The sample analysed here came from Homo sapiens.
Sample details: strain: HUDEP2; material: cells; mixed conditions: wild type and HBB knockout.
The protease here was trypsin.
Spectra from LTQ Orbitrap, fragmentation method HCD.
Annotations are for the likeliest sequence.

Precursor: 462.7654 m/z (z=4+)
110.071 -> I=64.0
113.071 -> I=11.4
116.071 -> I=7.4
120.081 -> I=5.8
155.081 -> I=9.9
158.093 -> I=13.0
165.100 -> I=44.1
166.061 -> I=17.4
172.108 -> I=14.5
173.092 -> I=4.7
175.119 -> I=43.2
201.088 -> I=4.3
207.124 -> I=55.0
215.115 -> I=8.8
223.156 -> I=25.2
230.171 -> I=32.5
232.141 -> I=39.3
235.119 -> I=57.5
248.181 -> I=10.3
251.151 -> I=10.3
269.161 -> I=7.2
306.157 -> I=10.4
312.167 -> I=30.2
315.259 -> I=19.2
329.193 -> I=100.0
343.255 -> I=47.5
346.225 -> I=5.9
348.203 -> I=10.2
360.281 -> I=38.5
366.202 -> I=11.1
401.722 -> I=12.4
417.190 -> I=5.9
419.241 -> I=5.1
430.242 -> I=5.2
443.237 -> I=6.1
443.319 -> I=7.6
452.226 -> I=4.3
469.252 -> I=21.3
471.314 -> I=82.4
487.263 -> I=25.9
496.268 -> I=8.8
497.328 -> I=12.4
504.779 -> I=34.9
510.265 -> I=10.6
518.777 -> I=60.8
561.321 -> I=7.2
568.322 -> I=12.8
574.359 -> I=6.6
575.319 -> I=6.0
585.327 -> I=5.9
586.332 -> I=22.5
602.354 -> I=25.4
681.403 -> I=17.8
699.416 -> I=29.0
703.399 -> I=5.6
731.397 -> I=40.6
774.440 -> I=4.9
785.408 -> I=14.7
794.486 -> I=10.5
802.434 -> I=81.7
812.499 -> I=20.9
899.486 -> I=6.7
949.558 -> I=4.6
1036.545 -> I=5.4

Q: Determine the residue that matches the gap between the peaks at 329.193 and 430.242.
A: The gap equals 101.049 and corresponds to threonine (T), which has a residue mass of 101.048.

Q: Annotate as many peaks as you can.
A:
y1 +R 175.119
y2 +G 232.141
y3 +P 329.193
y3²⁺ 165.100
y4 +T 430.242
y5 +G 487.263
y6 +V 586.332
y7 +I 699.416
y8 +I 812.499
y9 +H 949.558
b1 +[TMT6plex]-L 343.255
b2 +Q 471.314
b3 +M 602.354
b4 +E 731.397
b5 +A 802.434
b6 +P 899.486
b7 +H 1036.545
b7²⁺ 518.777
b8²⁺ +I 575.319
y1-NH3 158.093
y2-NH3 215.115
y3-NH3 312.167
y5-H2O 469.252
y6-H2O 568.322
y8-H2O 794.486
b3-NH3 585.327
b5-NH3 785.408
b7-NH3²⁺ 510.265
a1 315.259
a2 443.319
a3 574.359
a4 703.399
a5 774.440
int(PG) 155.081
int(EA-CO) 173.092
int(EA) 201.088
int(PH-CO) 207.124
int(HI-CO) 223.156
int(PH) 235.119
int(HI) 251.151
int(APH) 306.157
int(PHI) 348.203
int(APHI) 419.241
imm. H 110.071
whole tag 230.171

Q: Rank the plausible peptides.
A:
1) [TMT6plex]-LQMEAPHIIVGTPGR (prob. 99%)